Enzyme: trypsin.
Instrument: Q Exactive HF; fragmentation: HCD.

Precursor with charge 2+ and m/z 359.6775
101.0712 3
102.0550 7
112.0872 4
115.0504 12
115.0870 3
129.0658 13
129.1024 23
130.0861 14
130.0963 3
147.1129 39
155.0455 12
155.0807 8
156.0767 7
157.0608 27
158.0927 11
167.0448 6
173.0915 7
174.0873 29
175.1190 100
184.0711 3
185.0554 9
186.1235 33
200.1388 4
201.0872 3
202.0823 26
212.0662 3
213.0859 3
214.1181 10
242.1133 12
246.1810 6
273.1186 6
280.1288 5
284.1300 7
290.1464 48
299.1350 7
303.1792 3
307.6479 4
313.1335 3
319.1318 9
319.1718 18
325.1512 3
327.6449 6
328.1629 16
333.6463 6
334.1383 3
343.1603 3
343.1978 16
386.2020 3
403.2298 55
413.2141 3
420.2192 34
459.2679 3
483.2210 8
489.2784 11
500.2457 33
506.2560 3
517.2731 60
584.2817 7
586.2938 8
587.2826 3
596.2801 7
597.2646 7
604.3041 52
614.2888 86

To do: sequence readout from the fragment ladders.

For precursor m/z 359.6775 and charge 2+: neutral mass 717.340 Da.

Reading the y ions from the C-terminus, with water plus a proton (19.018) as the start:
y1 175.1190: +156.1012 = R
y(n) 420.2192: +245.1002 = a gap (could be M + N, in either order)
y(n) 517.2731: +97.0539 = P
y(n) 604.3041: +87.0310 = S
MH+ minus the last y ion: 114.04 = a mass that would fit N, or G + G

b ladder as read from the N-terminus, with a proton (1.007) as the base:
b(n) 115.0504: +114.0431 = a mass that would fit N, or G + G
b(n) 202.0823: +87.0319 = S
b(n) 299.1350: +97.0527 = P

Result: [114.0431 Da]SP[245.1002 Da]R, incomplete where a mass is shown.

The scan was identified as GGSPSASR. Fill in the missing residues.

114.0431 Da is GG, whose residues add up to 114.043.
245.1002 Da is SAS, whose residues add up to 245.101.
Whole peptide: calculated 717.341 Da, measured 717.340.

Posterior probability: 0.90
Annotation:
- 175.1190: y1
- 420.2192: y4
- 517.2731: y5
- 604.3041: y6
- 115.0504: b2
- 202.0823: b3
- 299.1350: b4
- 158.0927: y1-NH3
- 500.2457: y5-NH3
- 586.2938: y6-H2O
- 587.2826: y6-NH3
- 184.0711: b3-H2O
- 174.0873: a3
- 242.1133: internal GSP
- 343.1603: internal SPSA
- 112.0872: imm(R-NH3)